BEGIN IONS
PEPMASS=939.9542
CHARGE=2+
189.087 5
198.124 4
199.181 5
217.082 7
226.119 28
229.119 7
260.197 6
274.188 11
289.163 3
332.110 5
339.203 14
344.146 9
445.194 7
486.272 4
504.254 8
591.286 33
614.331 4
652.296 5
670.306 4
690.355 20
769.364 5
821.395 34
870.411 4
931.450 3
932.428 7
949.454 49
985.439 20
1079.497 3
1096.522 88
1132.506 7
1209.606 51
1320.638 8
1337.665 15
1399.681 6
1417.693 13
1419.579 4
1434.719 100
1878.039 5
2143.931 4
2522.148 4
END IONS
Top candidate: IDDTPQLFQMVSSQNR [99%]
Molecular formula: C79H127N23O28S; Monoisotopic mass: 1877.8942 Da; Cleavages seen: 12 of 15; Cleavage: one end was not made by the enzyme
Interpreted peaks: 289.163 y2 | 504.254 y4 | 591.286 y5 | 690.355 y6 | 821.395 y7 | 949.454 y8 | 1096.522 y9 | 1209.606 y10 | 1337.665 y11 | 1434.719 y12 | 229.119 b2 | 344.146 b3 | 445.194 b4 | 670.306 b6 | 932.428 y8-NH3 | 1079.497 y9-NH3 | 1320.638 y11-NH3 | 1417.693 y12-NH3 | 652.296 b6-H2O | 931.450 prec-NH3^2 | 189.087 internal DT-CO | 198.124 internal PQ-CO | 217.082 internal DT | 226.119 internal PQ | 332.110 internal DDT | 339.203 internal PQL | 486.272 internal PQLF | 614.331 internal PQLFQ

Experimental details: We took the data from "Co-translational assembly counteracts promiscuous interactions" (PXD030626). The sample comes from Saccharomyces cerevisiae. Conditions of this sample: material: affinity pull-down eluate. Digest: trypsin. Instrument for these spectra: Orbitrap Fusion Lumos. These are deconvoluted peaks, so an ion of higher charge, the precursor included, can appear at its 1+ m/z.